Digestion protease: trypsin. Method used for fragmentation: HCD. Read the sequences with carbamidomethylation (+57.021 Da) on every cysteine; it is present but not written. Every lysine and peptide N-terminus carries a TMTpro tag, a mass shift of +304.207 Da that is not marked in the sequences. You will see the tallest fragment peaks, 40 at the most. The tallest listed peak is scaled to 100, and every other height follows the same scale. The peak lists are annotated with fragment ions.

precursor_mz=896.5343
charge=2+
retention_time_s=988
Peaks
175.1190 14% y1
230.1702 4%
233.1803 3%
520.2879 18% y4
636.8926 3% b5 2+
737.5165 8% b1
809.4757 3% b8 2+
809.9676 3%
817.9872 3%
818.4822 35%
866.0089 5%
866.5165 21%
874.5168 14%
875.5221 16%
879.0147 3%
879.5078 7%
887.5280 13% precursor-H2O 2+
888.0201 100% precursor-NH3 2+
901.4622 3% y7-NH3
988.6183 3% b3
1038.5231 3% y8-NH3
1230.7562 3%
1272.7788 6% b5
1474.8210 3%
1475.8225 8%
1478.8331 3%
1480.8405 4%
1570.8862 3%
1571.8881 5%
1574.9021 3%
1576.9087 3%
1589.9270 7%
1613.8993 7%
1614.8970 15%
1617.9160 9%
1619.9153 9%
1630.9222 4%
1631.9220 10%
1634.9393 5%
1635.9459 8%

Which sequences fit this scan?
KHNQRPTFR
Est. probability: 98%
Other possibilities: none

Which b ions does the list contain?
b1, b3, b5 and b8.